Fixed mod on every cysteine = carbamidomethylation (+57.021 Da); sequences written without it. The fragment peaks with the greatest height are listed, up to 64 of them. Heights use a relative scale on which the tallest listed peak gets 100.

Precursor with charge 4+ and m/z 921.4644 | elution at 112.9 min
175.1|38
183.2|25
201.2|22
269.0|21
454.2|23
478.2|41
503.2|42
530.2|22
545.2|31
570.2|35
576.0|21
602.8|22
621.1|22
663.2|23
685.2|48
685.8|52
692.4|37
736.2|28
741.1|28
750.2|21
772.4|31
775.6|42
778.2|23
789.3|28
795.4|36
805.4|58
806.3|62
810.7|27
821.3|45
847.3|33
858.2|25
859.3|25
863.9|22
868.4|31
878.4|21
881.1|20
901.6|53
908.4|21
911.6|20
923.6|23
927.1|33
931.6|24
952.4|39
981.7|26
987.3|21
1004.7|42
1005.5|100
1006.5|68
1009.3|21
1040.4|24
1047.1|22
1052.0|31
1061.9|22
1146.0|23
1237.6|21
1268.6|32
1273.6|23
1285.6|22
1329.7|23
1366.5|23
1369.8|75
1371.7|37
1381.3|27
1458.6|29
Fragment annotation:
y1	175.1
y8++	503.2
y4	545.2
b11++	570.2
b6	621.1
b7	692.4
y13++	736.2
y6	795.4
b8	805.4
y7	908.4
b9	952.4
y8	1005.5
y8 isotope	1006.5
b10	1009.3
y22++	1273.6
b13 or y24++	1366.5
y12	1369.8
Top hit: HEAVLAALFGEEVLEEMSEQTPGPLPLSYEQIR, fairly confident
PTMs: none
Molecular formula: C164H256N40O54S
Explained intensity: 34%
Source protein: Multimerin-2 (MMRN2, Q9H8L6)
Taxon: Homo sapiens
Neutral mass: 3681.828 Da
Residues whose order the peaks leave open: H1-A6, E12-Q20, P22-L25, S28-Y29, E30-I32

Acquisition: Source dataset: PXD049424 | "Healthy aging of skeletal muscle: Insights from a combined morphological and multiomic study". Material from Homo sapiens was analysed. The proteins were cleaved with trypsin. Which instrument and fragmentation? Orbitrap Fusion Lumos and HCD. Fragment m/z values are accurate only to about 0.5.